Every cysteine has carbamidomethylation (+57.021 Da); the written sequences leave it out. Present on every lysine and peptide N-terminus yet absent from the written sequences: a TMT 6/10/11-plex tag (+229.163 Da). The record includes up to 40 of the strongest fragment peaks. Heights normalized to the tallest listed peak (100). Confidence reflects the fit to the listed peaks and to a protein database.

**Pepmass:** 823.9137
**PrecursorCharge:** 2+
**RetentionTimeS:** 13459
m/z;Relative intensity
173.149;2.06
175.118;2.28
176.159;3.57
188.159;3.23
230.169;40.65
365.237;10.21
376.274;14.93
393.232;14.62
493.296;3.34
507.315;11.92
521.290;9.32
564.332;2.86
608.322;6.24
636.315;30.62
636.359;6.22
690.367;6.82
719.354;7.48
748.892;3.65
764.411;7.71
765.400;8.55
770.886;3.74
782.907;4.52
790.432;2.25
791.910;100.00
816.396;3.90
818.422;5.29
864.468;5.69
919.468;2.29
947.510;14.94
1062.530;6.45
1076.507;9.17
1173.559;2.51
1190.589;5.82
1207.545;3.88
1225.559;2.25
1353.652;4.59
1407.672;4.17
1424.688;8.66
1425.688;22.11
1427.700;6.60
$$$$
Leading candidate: YQDM(ox)VEEMK (very high)
Mods: oxidation on M4 | Formula: C65[13C]8H117N13[15N]2O23S2 | Explained intensity: 76% | Bonds covered: 8 of 8 | Neutral mass: 1645.813 Da | Residues whose order the peaks leave open: none
Assigned peaks: 791.910 (prec-CH4SO++), 230.169 (intact tag), 636.315 (b3), 947.510 (y6-CH4SO), 376.274 (y1), 393.232 (b1), 507.315 (y2), 365.237 (a1), 521.290 (b2), 1076.507 (b7-CH4SO), 765.400 (y4), 719.354 (b4-CH4SO), 1062.530 (y7-CH4SO), 608.322 (a3), 636.359 (y3), 1190.589 (y8-CH4SO), 864.468 (y5), 818.422 (b5-CH4SO), 1207.545 (b8-CH4SO), 493.296 (a2)

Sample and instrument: The sample analysed here came from Chlamydomonas reinhardtii. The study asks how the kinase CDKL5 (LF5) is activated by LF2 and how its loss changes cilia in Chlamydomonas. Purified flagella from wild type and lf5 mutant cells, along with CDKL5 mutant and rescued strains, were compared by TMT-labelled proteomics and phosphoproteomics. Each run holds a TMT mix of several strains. Recorded for this sample: method: TMT 6-plex, Q Exactive Plus. The protein sample was treated with trypsin for digestion. The peptide ions were fragmented by HCD.